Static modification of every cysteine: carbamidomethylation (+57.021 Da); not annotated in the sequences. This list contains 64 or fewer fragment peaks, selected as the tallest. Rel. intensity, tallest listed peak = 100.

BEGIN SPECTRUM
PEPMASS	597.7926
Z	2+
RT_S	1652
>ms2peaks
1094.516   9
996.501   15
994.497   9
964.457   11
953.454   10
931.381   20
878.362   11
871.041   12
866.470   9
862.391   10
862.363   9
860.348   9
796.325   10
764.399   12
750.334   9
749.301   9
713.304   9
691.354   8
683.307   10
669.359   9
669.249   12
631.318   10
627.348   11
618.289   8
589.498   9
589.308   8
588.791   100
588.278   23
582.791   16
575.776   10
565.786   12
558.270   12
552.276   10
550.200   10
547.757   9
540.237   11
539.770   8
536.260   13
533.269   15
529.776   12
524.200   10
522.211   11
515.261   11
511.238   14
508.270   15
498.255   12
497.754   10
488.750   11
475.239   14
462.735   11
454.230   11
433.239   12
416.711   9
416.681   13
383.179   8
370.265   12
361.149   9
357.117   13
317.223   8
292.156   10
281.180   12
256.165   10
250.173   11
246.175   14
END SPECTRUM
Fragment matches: 317.22 y3 +AVK | 627.35 y5 +YF | 764.40 y6 +H | 433.24 y7++ +T | 994.50 y8 +E | 497.75 y8++ | 533.27 y9++ +A | 878.36 b7 | 488.75 y8-H2O++ | 860.35 b7-H2O | 931.38 b8-H2O | 588.79 precursor-H2O++ | 498.26 y8++ isotope
Best candidate: EAETHYFAVK [99%]
Modified residues: none
Monoisotopic mass: 1193.5717 Da
Share of listed intensity explained: 30%
Backbone bonds with an ion: 6 of 9

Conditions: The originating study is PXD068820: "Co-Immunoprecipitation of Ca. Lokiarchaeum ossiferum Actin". The sample is from Candidatus Lokiarchaeum ossiferum. Sample conditions: material: formaldehyde-crosslinked cell lysate; treatment: anti-Lokiactin antibody pull-down; extract: immunoprecipitation, on-bead digest. Digestion protease: trypsin. Data were collected on timsTOF HT.